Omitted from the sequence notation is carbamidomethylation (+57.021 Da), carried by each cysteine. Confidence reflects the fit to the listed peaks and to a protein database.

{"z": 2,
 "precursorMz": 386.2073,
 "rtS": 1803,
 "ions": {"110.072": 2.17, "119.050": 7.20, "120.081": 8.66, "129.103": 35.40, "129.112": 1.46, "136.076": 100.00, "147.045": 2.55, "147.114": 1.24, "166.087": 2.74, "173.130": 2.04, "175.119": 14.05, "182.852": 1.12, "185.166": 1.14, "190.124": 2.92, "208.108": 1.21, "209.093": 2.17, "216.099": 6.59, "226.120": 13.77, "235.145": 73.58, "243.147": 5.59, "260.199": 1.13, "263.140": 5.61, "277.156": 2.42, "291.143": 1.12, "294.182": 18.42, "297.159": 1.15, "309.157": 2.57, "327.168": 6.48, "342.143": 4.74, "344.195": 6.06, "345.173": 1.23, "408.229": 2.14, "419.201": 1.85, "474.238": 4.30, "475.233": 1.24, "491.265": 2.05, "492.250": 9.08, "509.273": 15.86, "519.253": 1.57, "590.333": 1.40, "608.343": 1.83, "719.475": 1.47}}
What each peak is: 166.087 -> y1 +F, 294.182 -> y2 +K, 408.229 -> y3 +N, 509.273 -> y4 +T, 608.343 -> y5 +V, 263.140 -> b2 +YV, 277.156 -> y2-NH3, 491.265 -> y4-H2O, 492.250 -> y4-NH3, 590.333 -> y5-H2O, 235.145 -> a2, 216.099 -> internal-TN, 243.147 -> internal-NK, 344.195 -> internal-TNK, 120.081 -> immonium F, 136.076 -> immonium Y
Match: YVTNKF
Estimated probability: 99%
Competing matches: none
Modifications: none; Chemical formula: C37H54N8O10; Theoretical neutral mass: 770.3963 Da; Error: +4.9 ppm; Intensity explained: 69%; Backbone bonds with an ion: 5 of 5; Residues whose order the peaks leave open: none

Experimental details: Sample source (organism): Homo sapiens. Fragmentation type: HCD.